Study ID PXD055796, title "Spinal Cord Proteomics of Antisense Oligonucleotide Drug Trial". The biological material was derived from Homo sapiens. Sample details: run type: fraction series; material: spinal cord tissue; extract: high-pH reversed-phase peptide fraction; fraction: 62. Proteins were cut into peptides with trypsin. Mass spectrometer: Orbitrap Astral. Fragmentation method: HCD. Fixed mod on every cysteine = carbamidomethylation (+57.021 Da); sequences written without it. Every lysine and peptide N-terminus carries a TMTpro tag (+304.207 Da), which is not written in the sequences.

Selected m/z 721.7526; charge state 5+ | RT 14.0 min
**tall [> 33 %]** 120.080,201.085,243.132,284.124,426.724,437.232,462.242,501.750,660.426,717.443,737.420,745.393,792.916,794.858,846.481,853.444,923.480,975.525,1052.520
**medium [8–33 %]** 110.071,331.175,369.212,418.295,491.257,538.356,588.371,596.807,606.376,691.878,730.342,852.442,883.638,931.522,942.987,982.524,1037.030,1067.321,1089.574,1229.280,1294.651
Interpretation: SHCIAEVENDEMPADLPSLAADFVESK with a sodium ion in place of a proton (+21.982 Da); the site is not settled [possible]
Ions assigned:
mz,ion
538.36,y2
596.81,y8^2
745.39,y11^2
437.23,b5^2
501.75,b6^2
730.34,b10^2
794.86,b11^2
284.12,PAD internal
369.21,PSLA internal
110.07,H immonium
120.08,F immonium